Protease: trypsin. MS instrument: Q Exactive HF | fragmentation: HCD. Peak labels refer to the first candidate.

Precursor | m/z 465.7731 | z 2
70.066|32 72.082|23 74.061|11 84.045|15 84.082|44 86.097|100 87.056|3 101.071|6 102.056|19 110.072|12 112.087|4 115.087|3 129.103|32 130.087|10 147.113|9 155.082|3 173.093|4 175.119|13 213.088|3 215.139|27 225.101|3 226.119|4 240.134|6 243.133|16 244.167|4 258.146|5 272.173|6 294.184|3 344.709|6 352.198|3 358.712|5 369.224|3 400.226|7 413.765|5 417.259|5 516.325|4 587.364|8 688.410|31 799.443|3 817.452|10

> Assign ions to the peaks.
immonium V at 72.082, immonium T at 74.061, immonium E-H2O at 84.045, immonium K-NH3 at 84.082, immonium L/I at 86.097, immonium N at 87.056, immonium E at 102.056, immonium R-NH3 at 112.087, int(TA-H2O) at 155.082, int(TA) at 173.093, y1 at 175.119, a2 at 215.139, b2 at 243.133, y5²⁺ at 294.184, y6²⁺ at 344.709, y3-NH3 at 400.226, y3 at 417.259, y4 at 516.325, y5 at 587.364, y6 at 688.410, y7-H2O at 799.443, y7 at 817.452

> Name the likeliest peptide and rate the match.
{"IETAVNKR": 0.99}

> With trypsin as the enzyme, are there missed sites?
The sequence shows 1: after K7.

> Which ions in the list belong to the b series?
b2.